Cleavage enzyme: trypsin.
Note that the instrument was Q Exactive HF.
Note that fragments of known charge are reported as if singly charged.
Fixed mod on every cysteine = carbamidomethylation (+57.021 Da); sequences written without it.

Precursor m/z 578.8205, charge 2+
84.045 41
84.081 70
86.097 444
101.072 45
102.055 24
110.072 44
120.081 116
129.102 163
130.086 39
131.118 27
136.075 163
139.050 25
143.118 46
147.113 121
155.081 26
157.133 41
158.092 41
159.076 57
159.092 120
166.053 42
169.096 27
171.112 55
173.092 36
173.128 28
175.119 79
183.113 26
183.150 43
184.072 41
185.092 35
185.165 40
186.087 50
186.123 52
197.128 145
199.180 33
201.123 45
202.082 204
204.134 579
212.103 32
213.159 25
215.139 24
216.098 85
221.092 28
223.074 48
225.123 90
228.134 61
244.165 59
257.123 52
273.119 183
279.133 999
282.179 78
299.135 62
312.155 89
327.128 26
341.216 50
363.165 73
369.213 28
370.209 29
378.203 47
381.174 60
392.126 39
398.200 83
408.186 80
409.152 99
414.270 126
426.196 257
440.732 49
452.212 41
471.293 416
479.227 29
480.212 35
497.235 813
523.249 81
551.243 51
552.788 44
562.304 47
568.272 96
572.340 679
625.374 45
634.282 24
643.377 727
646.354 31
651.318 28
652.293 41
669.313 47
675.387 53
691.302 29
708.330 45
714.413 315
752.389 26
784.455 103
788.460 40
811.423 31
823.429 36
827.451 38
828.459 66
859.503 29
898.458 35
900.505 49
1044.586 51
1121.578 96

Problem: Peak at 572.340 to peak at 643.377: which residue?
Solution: Gap 71.037: alanine (A), residue mass 71.037.

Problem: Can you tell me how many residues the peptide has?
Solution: Residues: 12.

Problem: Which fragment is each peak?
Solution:
immonium Q-NH3	84.045
immonium K-NH3	84.081
immonium L/I	86.097
a1	101.072
y1-H2O	129.102
y1-NH3	130.086
int. IG-CO	143.118
y1	147.113
int. GP	155.081
int. NA-CO	158.092
int. TG	159.076
int. IG	171.112
int. AT	173.092
int. LS-CO	173.128
int. LS-H2O	183.113
int. SN-H2O	184.072
int. NA	186.087
y2-H2O	186.123
int. LS	201.123
int. SN	202.082
y2	204.134
b2-NH3	225.123
int. NAA	257.123
int. SNA	273.119
b3-NH3	312.155
int. TGPI	369.213
y4	414.270
b4-NH3	426.196
y5	471.293
b5-NH3	497.235
b6-NH3	568.272
y6	572.340
y7	643.377
b7-NH3	669.313
y8	714.413
y9-NH3	811.423
y9	828.459
y10-NH3	898.458

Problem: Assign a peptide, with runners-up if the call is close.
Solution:
  QLSNAATGPIGK	99%

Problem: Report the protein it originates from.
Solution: Enhancer of mRNA-decapping protein 4 (VCS, Q9LTT8), residues 942 to 953; number of other genes with the same peptide: 3.

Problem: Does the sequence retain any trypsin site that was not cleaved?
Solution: No missed sites.

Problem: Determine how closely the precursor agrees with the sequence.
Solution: m/z calculated: 578.8197. Resulting error: +1.4 ppm.

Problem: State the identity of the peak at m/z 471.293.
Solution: Assignment for m/z 471.293: y5, i.e. the last 5 residues (GPIGK), charge 1+.